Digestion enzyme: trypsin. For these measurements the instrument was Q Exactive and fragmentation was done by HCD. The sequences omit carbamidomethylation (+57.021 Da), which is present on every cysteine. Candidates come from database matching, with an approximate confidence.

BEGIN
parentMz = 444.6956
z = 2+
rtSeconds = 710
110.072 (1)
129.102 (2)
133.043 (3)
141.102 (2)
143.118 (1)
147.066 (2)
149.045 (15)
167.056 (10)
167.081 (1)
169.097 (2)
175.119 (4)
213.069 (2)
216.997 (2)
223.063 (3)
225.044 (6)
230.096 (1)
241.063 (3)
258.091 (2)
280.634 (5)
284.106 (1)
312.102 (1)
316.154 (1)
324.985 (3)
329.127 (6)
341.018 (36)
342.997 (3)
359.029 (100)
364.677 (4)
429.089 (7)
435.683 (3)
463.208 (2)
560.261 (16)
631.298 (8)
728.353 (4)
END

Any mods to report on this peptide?
No modification to report.

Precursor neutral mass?
Take the m/z, subtract 1.00728, multiply what remains by 2, and you get 887.377 Da.

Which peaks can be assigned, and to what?
175.119 y1 +R | 463.208 y3 +CQ | 560.261 y4 +P | 280.634 y4^2 | 631.298 y5 +A | 316.154 y5^2 | 728.353 y6 +P | 364.677 y6^2 | 258.091 b2 +CP | 329.127 b3 +A | 133.043 a1 | 230.096 a2

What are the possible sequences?
CPAPCQR
Conf.: 0.99

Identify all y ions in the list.
y1, y3, y4, y5 and y6.